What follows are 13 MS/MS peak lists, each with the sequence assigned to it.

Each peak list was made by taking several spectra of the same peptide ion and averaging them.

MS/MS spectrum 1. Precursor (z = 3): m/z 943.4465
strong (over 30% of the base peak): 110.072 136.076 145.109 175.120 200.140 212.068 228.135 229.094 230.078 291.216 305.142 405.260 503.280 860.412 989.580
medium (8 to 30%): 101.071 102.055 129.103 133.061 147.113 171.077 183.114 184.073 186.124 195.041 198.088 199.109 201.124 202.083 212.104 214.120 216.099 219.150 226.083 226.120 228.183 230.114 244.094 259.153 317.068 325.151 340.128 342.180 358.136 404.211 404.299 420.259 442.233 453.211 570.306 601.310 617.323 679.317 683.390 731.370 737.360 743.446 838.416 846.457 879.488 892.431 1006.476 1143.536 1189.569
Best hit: (+144.10)-C(+57.02)VVNNELNNIQNEHNNVNNFER, probability 0.99
Peak annotations: 101.071: Imm-Q, 102.055: Imm-E, 110.072: Imm-H, 145.109: whole tag, 175.120: y1, 226.120: y3(2+), 305.142: b1, 340.128: internal-NNE-H2O, 342.180: internal-LNN, 358.136: internal-NNE, 404.211: b2, 503.280: b3, 617.323: b4, 679.317: y5, 731.370: b5, 860.412: b6, 892.431: y7, 1006.476: y8, 1143.536: y9, 1189.569: b19(2+)

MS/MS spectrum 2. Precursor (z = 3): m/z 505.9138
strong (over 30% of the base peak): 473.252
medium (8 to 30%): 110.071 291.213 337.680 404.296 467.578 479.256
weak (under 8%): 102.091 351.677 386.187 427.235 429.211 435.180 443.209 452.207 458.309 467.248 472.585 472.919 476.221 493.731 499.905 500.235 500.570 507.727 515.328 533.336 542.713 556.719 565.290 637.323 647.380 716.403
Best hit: (+144.10)-FC(+57.02)IHS(+79.97)NEIK(+144.10), probability 0.99
Peak annotations: 110.071: Imm-H, 291.213: y1, 351.677: b4(2+), 386.187: b5-H3PO4(2+), 404.296: y2, 427.235: y6-H3PO4(2+), 435.180: b5(2+), 443.209: b6-H3PO4(2+), 452.207: b2, 473.252: p-H3PO4(3+), 476.221: y6(2+), 499.905: p-H2O(3+), 500.235: p-NH3(3+), 500.570: p-NH3(3+) 13C, 507.727: b7-H3PO4(2+), 515.328: y3-H2O, 533.336: y3, 556.719: b7(2+), 565.290: b3, 647.380: y4, 716.403: y5-H3PO4

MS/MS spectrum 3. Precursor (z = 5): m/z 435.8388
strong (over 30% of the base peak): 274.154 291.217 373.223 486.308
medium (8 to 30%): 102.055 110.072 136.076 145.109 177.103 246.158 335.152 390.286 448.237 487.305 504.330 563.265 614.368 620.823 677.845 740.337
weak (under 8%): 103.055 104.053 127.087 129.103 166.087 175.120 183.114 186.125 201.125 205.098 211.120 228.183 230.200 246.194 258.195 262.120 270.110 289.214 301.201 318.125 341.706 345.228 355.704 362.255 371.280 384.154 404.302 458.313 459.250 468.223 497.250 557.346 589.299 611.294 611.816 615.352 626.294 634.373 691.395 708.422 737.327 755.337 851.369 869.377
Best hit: (+144.10)-EVLEEARPGDNIGFNVK(+144.10), probability 0.99
Peak annotations: 102.055: Imm-E, 145.109: whole tag, 177.103: internal-GF-CO, 205.098: internal-GF, 246.158: a1, 262.120: internal-FN, 270.110: internal-PGD, 274.154: b1, 291.217: y1, 345.228: a2, 373.223: b2, 384.154: internal-PGDN, 390.286: y2, 458.313: a3, 486.308: b3, 487.305: y3-NH3, 504.330: y3, 611.816: b10-H2O(2+), 615.352: b4, 620.823: b10(2+), 634.373: y4-NH3, 677.845: b11(2+), 691.395: y5-NH3, 708.422: y5

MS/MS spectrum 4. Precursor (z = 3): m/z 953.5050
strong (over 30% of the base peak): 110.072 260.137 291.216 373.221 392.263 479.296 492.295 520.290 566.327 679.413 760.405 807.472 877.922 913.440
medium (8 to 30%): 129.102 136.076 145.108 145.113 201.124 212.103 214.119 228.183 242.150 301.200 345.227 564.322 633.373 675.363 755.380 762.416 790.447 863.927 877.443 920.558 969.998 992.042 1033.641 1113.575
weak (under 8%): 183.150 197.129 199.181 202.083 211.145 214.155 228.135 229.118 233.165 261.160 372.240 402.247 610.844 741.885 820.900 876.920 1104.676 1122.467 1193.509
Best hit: (+144.10)-DIFIEDAK(+144.10)EC(+57.02)MNALLQISSTK(+144.10), probability 0.99
Peak annotations: 145.108: whole tag, 201.124: internal-IS, 214.155: internal-LQ-CO, 233.165: internal-IF-CO, 242.150: internal-LQ, 260.137: b1, 261.160: internal-IF, 291.216: y1, 345.227: a2, 373.221: b2, 392.263: y2, 402.247: internal-K(+144.10)E, 479.296: y3, 492.295: a3, 520.290: b3, 566.327: y4, 610.844: b8(2+), 633.373: b4, 675.363: b9(2+), 679.413: y5, 755.380: b10(2+), 762.416: b5, 790.447: y6-NH3, 807.472: y6, 820.900: b11(2+), 877.443: b6, 877.922: b12(2+), 913.440: b13(2+), 920.558: y7, 1033.641: y8, 1104.676: y9, 1113.575: y17(2+)

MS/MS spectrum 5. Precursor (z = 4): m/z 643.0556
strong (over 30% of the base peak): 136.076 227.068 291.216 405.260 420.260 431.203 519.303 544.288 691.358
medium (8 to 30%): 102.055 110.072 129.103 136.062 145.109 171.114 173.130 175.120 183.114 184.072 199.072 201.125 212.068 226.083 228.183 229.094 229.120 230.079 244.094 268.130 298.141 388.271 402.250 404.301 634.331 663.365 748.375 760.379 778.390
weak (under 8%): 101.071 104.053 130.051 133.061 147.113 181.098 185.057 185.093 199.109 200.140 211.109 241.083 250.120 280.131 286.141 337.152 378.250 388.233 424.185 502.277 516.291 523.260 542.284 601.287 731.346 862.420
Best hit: (+144.10)-GNDLFSPTSSSIENNNNDNNK(+144.10), probability 0.99
Peak annotations: 102.055: Imm-E, 145.109: whole tag, 171.114: internal-PT-CO, 173.130: internal-SI-CO, 181.098: internal-PT-H2O, 183.114: internal-SI-H2O, 185.093: internal-SP, 199.109: internal-PT, 201.125: internal-SI, 226.083: internal-EN-H2O, 229.094: internal-NN, 229.120: internal-DL, 230.079: internal-ND, 244.094: internal-EN, 268.130: internal-SPT-H2O, 286.141: internal-SPT, 291.216: y1, 388.233: y2-NH3, 405.260: y2, 431.203: b3, 502.277: y3-NH3, 516.291: a4, 519.303: y3, 544.288: b4, 634.331: y4, 663.365: a5, 691.358: b5, 731.346: y5-NH3, 748.375: y5, 760.379: b6-H2O, 778.390: b6, 862.420: y6

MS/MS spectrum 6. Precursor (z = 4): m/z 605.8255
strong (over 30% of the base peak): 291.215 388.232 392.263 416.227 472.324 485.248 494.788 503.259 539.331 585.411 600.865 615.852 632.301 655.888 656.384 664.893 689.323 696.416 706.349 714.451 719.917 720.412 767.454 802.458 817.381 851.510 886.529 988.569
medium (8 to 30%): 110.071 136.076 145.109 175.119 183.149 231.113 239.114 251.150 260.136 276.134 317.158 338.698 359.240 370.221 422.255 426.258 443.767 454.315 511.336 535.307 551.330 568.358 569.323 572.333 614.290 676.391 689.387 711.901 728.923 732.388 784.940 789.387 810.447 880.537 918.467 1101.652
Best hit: (+144.10)-DGVSEGQFQQVLHHELLAIR, probability 0.99
Peak annotations: 110.071: Imm-H, 145.109: whole tag, 175.119: y1, 251.150: internal-LH, 260.136: b1, 276.134: internal-QF, 317.158: b2, 359.240: y3, 388.232: a3, 416.227: b3, 426.258: y7(2+), 454.315: y4-H2O, 472.324: y4, 485.248: b4-H2O, 494.788: y8(2+), 503.259: b4, 535.307: y13(3+), 551.330: y9(2+), 585.411: y5, 600.865: y10(2+), 614.290: b5-H2O, 632.301: b5, 655.888: y11-H2O(2+), 656.384: y11-NH3(2+), 664.893: y11(2+), 689.323: b6, 714.451: y6, 719.917: y12-H2O(2+), 720.412: y12-NH3(2+), 728.923: y12(2+), 789.387: a7, 802.458: y13(2+), 817.381: b7, 851.510: y7, 988.569: y8, 1101.652: y9

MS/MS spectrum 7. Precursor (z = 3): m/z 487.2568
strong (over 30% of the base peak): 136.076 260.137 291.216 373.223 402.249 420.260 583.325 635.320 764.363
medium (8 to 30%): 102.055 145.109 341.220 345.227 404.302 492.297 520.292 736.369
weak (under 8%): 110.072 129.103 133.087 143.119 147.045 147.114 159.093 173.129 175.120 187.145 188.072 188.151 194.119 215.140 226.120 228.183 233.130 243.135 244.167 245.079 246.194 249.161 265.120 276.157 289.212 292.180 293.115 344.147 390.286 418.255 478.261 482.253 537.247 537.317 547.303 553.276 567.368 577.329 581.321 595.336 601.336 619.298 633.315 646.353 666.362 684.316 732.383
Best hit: (+144.10)-DIFDEIYEK(+144.10), probability 0.99
Peak annotations: 102.055: Imm-E, 136.076: Imm-Y, 145.109: whole tag, 215.140: internal-EI-CO, 243.135: internal-EI, 245.079: internal-DE, 260.137: b1, 265.120: internal-YE-CO, 291.216: y1, 293.115: internal-YE, 345.227: a2, 373.223: b2, 402.249: y2-H2O, 420.260: y2, 492.297: a3, 520.292: b3, 583.325: y3, 635.320: b4, 736.369: a5, 764.363: b5

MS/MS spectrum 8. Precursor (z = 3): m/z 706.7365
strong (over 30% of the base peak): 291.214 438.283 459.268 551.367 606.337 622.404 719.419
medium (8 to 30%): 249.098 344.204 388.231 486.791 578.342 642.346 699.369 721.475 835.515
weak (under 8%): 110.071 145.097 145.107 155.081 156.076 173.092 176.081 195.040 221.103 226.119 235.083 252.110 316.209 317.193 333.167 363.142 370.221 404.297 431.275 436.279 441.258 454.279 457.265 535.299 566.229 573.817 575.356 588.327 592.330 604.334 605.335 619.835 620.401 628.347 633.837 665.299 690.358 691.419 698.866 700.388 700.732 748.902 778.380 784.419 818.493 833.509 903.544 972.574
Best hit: (+144.10)-ATAAFILANEHNVALFK(+144.10), probability 0.99
Peak annotations: 110.071: Imm-H, 145.097: internal-TA-CO, 145.107: whole tag, 155.081: internal-TA-H2O, 173.092: internal-TA, 252.110: internal-HN, 291.214: y1, 317.193: b2, 370.221: b3-H2O, 388.231: b3, 431.275: a4, 438.283: y2, 441.258: b4-H2O, 459.268: b4, 486.791: y7(2+), 551.367: y3, 578.342: a5, 588.327: b5-H2O, 606.337: b5, 622.404: y4, 633.837: b11-NH3(2+), 642.346: b11(2+), 690.358: b12-H2O(2+), 691.419: a6, 699.369: b12(2+), 700.388: y11(2+), 700.732: p-H2O(3+), 719.419: b6, 721.475: y5, 748.902: b13(2+), 784.419: b14(2+), 818.493: y6-NH3, 835.515: y6, 903.544: b8, 972.574: y7

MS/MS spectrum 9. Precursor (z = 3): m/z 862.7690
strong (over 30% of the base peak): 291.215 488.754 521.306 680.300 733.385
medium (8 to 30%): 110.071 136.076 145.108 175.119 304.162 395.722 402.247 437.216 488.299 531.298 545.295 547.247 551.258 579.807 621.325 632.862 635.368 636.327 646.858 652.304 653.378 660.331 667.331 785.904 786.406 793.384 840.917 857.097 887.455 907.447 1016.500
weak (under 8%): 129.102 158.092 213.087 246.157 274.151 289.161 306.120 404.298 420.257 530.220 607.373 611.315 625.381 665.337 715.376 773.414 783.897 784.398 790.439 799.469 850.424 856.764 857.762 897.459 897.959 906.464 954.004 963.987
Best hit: (+144.10)-EYNELLNK(+144.10)YDENIINEER, probability 0.99
Peak annotations: 136.076: Imm-Y, 145.108: whole tag, 158.092: y1-NH3, 175.119: y1, 246.157: a1, 274.151: b1, 304.162: y2, 437.216: b2, 530.220: y4-NH3, 547.247: y4, 551.258: b3, 646.858: b8(2+), 652.304: a4, 660.331: y5, 665.337: internal-NK(+144.10)YD, 680.300: b4, 773.414: y6, 783.897: y11(2+), 784.398: y11(2+) 13C, 785.904: b10(2+), 786.406: b10(2+) 13C, 793.384: b5, 840.917: y12(2+), 850.424: b11(2+), 856.764: p-H2O(3+), 857.097: p-NH3(3+), 887.455: y7, 897.459: y13(2+), 897.959: y13(2+) 13C, 906.464: b6, 907.447: b12(2+), 954.004: y14(2+), 963.987: b13(2+), 1016.500: y8

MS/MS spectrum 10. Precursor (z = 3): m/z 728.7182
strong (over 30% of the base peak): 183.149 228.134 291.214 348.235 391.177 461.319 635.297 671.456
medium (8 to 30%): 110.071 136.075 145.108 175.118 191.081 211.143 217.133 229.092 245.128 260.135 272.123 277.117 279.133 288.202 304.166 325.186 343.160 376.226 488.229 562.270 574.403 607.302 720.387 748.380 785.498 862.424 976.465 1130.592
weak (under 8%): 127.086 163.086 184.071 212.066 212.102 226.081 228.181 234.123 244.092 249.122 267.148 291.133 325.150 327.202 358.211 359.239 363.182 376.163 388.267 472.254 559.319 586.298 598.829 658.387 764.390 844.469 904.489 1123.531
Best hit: (+144.10)-DMPFLNNFFENPILGK(+144.10), probability 0.99
Peak annotations: 145.108: whole tag, 183.149: internal-PI-CO, 211.143: internal-PI, 212.102: internal-NP, 217.133: internal-PF-CO, 226.081: internal-EN-H2O, 228.134: internal-LN, 229.092: internal-NN, 244.092: internal-EN, 245.128: internal-PF, 249.122: internal-FE-CO, 260.135: b1, 277.117: internal-FE, 291.214: y1, 325.186: internal-NPI, 348.235: y2, 358.211: internal-PFL, 363.182: a2, 376.163: internal-MPF, 391.177: b2, 461.319: y3, 472.254: internal-PFLN, 488.229: b3, 574.403: y4, 586.298: internal-PFLNN, 607.302: a4, 635.297: b4, 671.456: y5, 720.387: a5, 748.380: b5, 785.498: y6, 862.424: b6, 976.465: b7, 1123.531: b8

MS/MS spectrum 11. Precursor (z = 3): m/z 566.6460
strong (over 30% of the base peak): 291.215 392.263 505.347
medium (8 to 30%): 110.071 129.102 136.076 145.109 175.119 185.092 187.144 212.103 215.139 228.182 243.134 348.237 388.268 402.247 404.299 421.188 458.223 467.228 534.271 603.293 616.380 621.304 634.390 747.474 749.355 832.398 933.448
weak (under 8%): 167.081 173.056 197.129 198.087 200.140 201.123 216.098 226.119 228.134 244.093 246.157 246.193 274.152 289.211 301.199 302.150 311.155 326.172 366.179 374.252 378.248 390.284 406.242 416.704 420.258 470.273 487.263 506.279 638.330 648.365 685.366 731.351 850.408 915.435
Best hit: (+144.10)-EM(+15.99)ISQTTLELTK(+144.10), probability 0.99
Peak annotations: 145.109: whole tag, 187.144: internal-TL-CO, 197.129: internal-TL-H2O, 198.087: internal-SQ-H2O, 201.123: internal-IS, 215.139: internal-TL, 216.098: internal-SQ, 243.134: internal-LE, 246.157: a1, 274.152: b1, 291.215: y1, 374.252: y2-H2O, 392.263: y2, 421.188: b2, 470.273: b3-CH4SO, 505.347: y3, 506.279: a3, 534.271: b3, 603.293: b4-H2O, 616.380: y4-H2O, 621.304: b4, 634.390: y4, 685.366: b5-CH4SO, 731.351: b5-H2O, 747.474: y5, 749.355: b5, 832.398: b6-H2O, 850.408: b6, 933.448: b7-H2O

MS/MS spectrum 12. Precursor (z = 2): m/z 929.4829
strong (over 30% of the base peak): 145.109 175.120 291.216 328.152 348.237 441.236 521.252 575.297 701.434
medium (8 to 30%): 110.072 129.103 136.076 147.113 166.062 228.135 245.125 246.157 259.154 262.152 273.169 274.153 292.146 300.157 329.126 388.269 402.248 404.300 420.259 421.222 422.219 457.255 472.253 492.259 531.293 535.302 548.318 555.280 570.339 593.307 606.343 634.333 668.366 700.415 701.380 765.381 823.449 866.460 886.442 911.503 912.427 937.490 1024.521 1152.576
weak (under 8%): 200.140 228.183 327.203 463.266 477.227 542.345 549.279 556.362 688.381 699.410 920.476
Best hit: (+144.10)-EFATLQSNFQQEK(+144.10), probability 0.99
Peak annotations: 145.109: whole tag, 246.157: a1, 274.153: b1, 291.216: y1, 402.248: y2-H2O, 420.259: y2, 421.222: b2, 422.219: b2 13C, 492.259: b3, 531.293: y3-NH3, 548.318: y3, 575.297: b4-H2O, 593.307: b4, 688.381: b5-H2O, 823.449: y5, 920.476: p-H2O(2+), 937.490: y6, 1024.521: y7, 1152.576: y8

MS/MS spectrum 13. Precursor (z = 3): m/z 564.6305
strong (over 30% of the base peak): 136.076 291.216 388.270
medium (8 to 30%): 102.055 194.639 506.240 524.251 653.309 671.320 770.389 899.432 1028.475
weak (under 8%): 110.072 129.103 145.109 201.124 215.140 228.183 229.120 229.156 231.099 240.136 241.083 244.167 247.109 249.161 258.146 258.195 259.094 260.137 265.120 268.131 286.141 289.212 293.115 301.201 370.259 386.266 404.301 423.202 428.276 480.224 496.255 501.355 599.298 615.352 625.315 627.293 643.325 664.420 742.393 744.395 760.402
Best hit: (+144.10)-DYTFVEEYIPK(+144.10), probability 0.99
Peak annotations: 102.055: Imm-E, 136.076: Imm-Y, 145.109: whole tag, 194.639: y2(2+), 201.124: internal-VE-CO, 229.120: internal-VE, 231.099: internal-EE-CO, 241.083: internal-EE-H2O, 247.109: internal-YT-H2O, 259.094: internal-EE, 260.137: b1, 265.120: internal-YT, 291.216: y1, 293.115: internal-EY, 370.259: y2-H2O, 388.270: y2, 423.202: b2, 496.255: a3, 501.355: y3, 506.240: b3-H2O, 524.251: b3, 643.325: a4, 653.309: b4-H2O, 664.420: y4, 671.320: b4, 742.393: a5, 770.389: b5, 899.432: b6, 1028.475: b7

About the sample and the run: Organism(s): Plasmodium falciparum. Fragmentation = HCD.